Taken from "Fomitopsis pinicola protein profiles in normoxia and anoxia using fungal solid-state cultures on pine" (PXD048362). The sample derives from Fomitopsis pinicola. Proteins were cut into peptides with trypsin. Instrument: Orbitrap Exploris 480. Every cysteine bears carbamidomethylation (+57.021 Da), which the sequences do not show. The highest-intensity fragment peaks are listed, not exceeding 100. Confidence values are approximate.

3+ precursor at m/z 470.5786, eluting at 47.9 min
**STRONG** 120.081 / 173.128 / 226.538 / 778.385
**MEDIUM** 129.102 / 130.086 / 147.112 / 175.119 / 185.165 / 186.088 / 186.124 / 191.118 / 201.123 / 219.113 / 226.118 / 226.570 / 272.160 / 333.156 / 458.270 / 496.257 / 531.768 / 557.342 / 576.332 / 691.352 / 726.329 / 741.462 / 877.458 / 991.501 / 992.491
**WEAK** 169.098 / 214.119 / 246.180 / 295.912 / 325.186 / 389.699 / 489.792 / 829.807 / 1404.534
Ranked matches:
1. SIFANVSDICKR (prob. 99%)
Elemental formula: C60H100N18O19S
Calculated mass: 1408.7133 Da
Error: +0.5 ppm
Explained intensity: 67%
Backbone bonds with an ion: 8 of 11
From protein: Translation initiation factor IF2/IF5 domain-containing protein (FOMPIDRAFT_1022555, S8FPQ8)
Measured neutral mass: 1408.714 Da
Order not shown by the fragments: S1-I2, I9-K11
Peaks accounted for:
175.119,y1 +R
576.332,y4 +ICK
691.352,y5 +D
778.385,y6 +S
389.699,y6^2+
877.458,y7 +V
991.501,y8 +N
496.257,y8^2+
531.768,y9^2+ +A
201.123,b2 +SI
173.128,a2
186.088,int(AN)
186.124,int(NV-CO)
191.118,int(FA-CO)
214.119,int(NV)
219.113,int(FA)
333.156,int(FAN)
120.081,imm F